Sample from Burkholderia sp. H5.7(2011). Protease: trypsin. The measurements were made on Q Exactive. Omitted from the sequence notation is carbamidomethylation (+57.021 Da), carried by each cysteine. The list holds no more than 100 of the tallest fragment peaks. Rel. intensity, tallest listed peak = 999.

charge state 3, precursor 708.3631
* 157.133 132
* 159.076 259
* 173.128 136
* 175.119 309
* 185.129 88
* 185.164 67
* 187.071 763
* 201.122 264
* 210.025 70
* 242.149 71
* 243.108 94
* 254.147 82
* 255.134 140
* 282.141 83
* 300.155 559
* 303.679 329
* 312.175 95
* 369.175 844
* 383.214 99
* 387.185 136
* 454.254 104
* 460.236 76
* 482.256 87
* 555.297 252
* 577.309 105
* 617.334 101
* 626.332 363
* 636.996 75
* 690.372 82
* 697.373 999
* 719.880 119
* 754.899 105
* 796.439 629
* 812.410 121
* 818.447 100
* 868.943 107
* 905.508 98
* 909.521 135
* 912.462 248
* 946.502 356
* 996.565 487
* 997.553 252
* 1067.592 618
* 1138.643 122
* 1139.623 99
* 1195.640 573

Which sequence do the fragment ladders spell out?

The precursor at m/z 708.3631, charge 3+, has a neutral mass of 2122.067 Da.

Reading the y ions from the C-terminus, with water plus a proton (19.018) as the start:
y1 175.119: +156.101 = R
y2 312.175: +137.056 = H
y3 383.214: +71.039 = A
y4 454.254: +71.040 = A
y5 555.297: +101.043 = T
y6 626.332: +71.035 = A
y7 697.373: +71.041 = A
y8 796.439: +99.066 = V
y9 909.521: +113.082 = L/I
y10 996.565: +87.044 = S
y11 1067.592: +71.027 = A
y12 1138.643: +71.051 = A
Mass difference, last y ion to MH+: 984.43 = a stretch that the mass alone does not identify

b series | from N-terminus | start H+ (1.007):
b ion 187.071: +186.064 = tentatively W, or A + D, or E + G, order unknown
b ion 300.155: +113.084 = L/I
b ion 387.185: +87.030 = S

Given the precursor mass, the b ion at 387.185 and the y ion at 1138.643 break bonds that are 598.25 apart: a stretch that the mass alone does not identify

These singly charged ions give only part of the sequence: <186.064>LS<598.25>AASLVAATAAHR. Mass does not tell L from I, so L stands for either.

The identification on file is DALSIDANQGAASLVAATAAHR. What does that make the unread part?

The gap of 186.064 is DA, calculated 186.064.
The gap of 598.25 is IDANQG, calculated 598.271.
Whole peptide: calculated 2122.077 Da, measured 2122.067.

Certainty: 99%
Fragment assignments:
  175.12 y1
  312.18 y2
  383.21 y3
  454.25 y4
  555.30 y5
  626.33 y6
  697.37 y7
  796.44 y8
  909.52 y9
  996.57 y10
  1067.59 y11
  1138.64 y12
  1195.64 y13
  754.90 y16(2+)
  812.41 y17(2+)
  868.94 y18(2+)
  912.46 y19(2+)
  187.07 b2
  300.16 b3
  387.19 b4
  282.14 b3-H2O
  369.18 b4-H2O
  482.26 b5-H2O
  159.08 a2
  157.13 internal AL-CO
  173.13 internal LS-CO
  185.13 internal AL
  201.12 internal LS
  242.15 internal VAA
  243.11 internal NQ